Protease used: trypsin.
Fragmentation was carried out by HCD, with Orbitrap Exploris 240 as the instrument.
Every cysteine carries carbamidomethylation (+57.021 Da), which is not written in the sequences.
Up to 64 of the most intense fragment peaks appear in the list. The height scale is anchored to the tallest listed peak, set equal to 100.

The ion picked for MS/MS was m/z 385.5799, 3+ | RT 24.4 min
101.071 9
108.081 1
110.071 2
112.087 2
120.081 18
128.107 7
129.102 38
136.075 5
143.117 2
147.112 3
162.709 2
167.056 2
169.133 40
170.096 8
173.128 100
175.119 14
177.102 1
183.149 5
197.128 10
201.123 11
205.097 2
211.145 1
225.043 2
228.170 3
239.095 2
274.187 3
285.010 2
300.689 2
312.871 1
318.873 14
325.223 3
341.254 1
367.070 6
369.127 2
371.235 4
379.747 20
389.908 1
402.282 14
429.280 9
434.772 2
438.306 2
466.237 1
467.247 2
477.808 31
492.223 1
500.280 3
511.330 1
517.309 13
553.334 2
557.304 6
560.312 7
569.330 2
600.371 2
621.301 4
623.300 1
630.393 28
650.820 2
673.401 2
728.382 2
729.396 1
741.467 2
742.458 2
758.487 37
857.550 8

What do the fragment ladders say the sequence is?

A precursor at m/z 385.5799 with charge 3+ means a neutral mass of 1153.718 Da.

y series, C-terminal end first, starting from the mass of water plus a proton (19.018):
y1 175.119: +156.101 = R
y2 274.187: +99.068 = V
y3 402.282: +128.095 = K
y4 517.309: +115.027 = D
y5 630.393: +113.084 = L/I
y6 758.487: +128.094 = K
y7 857.550: +99.063 = V
Spacing between the final y ion and MH+: 297.18 = a gap of unknown composition

Combined: [297.18]VKLDKVR. These steps give only the mass of each gap. L is written for L/I.

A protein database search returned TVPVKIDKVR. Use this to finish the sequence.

TVP accounts for the 297.18 gap (calc. 297.169).
The whole peptide comes to 1153.718 Da, against 1153.718 measured.

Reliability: 0.99
What each peak is: 173.128 [a2]; 169.133 [internal VP-CO]; 758.487 [y6]; 477.808 [y8 2+]; 630.393 [y5]; 379.747 [y6 2+]; 175.119 [y1]; 402.282 [y3]; 318.873 [y8 3+]; 517.309 [y4]; 201.123 [b2]; 197.128 [internal VP]; 429.280 [y7 2+]; 857.550 [y7]; 371.235 [y6-NH3 2+]; 325.223 [internal PVK]; 274.187 [y2]; 500.280 [y4-NH3]; 228.170 [internal VK]; 438.306 [internal PVKI]; 553.334 [internal PVKID]; 112.087 [imm(R-NH3)]; 741.467 [y6-NH3]; 341.254 [internal VKI]